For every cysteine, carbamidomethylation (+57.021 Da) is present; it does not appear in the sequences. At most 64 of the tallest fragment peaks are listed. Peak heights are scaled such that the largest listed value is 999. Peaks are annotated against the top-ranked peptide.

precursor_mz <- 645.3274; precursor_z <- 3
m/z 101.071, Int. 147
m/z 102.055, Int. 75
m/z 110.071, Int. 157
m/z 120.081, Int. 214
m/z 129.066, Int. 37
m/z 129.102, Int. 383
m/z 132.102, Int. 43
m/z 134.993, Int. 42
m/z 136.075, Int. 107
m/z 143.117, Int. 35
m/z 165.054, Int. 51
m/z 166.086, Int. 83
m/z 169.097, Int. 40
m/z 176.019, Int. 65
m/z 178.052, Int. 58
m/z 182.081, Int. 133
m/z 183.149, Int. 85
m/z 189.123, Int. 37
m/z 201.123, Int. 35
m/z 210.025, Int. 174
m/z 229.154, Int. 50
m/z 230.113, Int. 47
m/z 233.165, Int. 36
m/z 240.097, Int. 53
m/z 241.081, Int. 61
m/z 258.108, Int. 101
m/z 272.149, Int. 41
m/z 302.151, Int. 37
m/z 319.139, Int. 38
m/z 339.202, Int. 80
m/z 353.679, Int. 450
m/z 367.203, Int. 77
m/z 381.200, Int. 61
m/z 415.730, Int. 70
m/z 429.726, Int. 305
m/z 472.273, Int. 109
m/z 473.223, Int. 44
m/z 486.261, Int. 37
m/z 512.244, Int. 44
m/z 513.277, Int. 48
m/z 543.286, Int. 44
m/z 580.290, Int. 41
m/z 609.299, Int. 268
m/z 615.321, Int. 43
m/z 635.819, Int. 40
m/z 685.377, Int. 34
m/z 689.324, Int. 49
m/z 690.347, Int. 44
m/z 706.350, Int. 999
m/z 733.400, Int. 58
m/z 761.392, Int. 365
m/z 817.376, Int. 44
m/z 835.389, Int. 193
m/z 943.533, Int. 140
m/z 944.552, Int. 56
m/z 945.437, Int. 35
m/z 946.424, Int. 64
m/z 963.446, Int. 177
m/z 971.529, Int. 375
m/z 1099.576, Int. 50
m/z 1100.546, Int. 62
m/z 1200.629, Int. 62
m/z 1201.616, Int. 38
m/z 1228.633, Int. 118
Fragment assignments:
y1	182.08
y4	512.24
y5	609.30
y6	706.35
y6^2+	353.68
y7	835.39
y8	963.45
b2	129.07
b3	258.11
b5	513.28
b7	761.39
b7^2+	381.20
b8^2+	429.73
b9	971.53
b11	1228.63
y6-NH3	689.32
y7-H2O	817.38
y8-H2O	945.44
y8-NH3	946.42
y8-H2O^2+	473.22
b3-H2O	240.10
a2	101.07
a3	230.11
a7	733.40
a9	943.53
a11	1200.63
int(PIQ)	339.20
immonium E	102.06
immonium F	120.08
immonium Y	136.08
Hits:
1) AGEVRTFPIQEPPSRSY (confidence 0.99)
Elemental formula: C86H132N24O27; Calculated monoisotopic mass: 1932.9694 Da; Error: -4.7 ppm; Intensity explained: 68%; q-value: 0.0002; From protein: Apical junction component 1 homolog (AJM1, C9J069); Protein positions: 328-344; Organism: Homo sapiens; Measured neutral mass: 1932.960 Da

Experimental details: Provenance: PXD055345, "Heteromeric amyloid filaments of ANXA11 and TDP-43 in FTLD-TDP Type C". organism=Homo sapiens. Experimental condition: material: prefrontal cortex, sarkosyl-insoluble filament extract; clinical group: FTLD-TDP type C; extract: sarkosyl-insoluble, chymotrypsin digest; fraction: 4. Protein cleavage by chymotrypsin. Instrument and fragmentation method: Q Exactive Plus, HCD.